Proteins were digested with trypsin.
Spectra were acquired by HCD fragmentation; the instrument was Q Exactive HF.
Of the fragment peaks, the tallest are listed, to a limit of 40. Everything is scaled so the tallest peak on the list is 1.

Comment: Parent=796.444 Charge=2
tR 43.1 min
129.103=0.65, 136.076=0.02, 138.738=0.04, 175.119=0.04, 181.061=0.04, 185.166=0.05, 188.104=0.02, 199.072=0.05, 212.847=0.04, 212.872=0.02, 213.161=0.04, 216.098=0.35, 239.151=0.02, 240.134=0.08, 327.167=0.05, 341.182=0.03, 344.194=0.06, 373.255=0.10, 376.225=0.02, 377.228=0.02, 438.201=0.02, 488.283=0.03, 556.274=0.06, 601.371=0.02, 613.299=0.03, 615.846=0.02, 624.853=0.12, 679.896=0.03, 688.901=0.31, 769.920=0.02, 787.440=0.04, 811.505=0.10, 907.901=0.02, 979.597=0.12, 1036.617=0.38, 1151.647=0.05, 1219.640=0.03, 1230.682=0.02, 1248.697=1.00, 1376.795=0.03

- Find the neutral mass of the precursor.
  The neutral mass is 1590.873 Da, from (m/z − 1.00728) × 2.

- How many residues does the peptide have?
  Residue count: 15.

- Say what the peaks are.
  y(1) +R	175.119
y(3) +VV	373.255
y(4) +D	488.283
y(5) +I	601.371
y(7) +PI	811.505
y(9) +PA	979.597
y(10) +G	1036.617
y(11) +D	1151.647
y(12) +P	1248.697
y(12)++	624.853
y(13) +K	1376.795
y(13)++	688.901
b(2) +SQ	216.098
b(3) +K	344.194
b(5) +PD	556.274
b(6) +G	613.299
b(12)	1219.640
y(12)-H2O	1230.682
y(12)-H2O++	615.846
y(13)-H2O++	679.896
b(2)-NH3	199.072
b(3)-NH3	327.167
a(2)	188.104
prec-H2O++	787.440
internal KPD	341.182
internal PDGPA	438.201

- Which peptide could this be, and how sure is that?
  SQKPDGPAPIIDVVR (99%)

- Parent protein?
  Large ribosomal subunit protein uL15 (rpl27a, Q6P2M0), residues 91 to 105.